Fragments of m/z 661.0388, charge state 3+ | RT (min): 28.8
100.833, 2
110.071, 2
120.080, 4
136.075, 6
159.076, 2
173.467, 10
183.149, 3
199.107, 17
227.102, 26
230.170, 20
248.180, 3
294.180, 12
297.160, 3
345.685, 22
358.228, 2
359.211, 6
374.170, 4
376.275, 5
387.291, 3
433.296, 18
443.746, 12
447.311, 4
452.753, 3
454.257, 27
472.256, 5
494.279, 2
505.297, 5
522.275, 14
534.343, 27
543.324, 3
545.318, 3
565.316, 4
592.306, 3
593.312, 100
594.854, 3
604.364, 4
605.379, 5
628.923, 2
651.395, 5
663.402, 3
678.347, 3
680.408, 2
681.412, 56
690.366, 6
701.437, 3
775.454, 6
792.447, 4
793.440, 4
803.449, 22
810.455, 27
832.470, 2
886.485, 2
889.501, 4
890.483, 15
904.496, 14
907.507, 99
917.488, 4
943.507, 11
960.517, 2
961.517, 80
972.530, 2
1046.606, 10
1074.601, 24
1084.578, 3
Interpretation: none found
Neutral mass: 1980.095 Da

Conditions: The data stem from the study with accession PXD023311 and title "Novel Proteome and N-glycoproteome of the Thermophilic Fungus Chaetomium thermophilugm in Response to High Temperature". The sample was taken from Thermochaetoides thermophila. The sample: strain: CGMCC 3.17990; material: mycelium; medium: CCM medium; time: 3 days growth; temperature: 30, 50 and 55 °C mixed in one TMT set; fraction: 5. Protease used: trypsin. Spectra were acquired by HCD fragmentation; the instrument was Q Exactive Plus.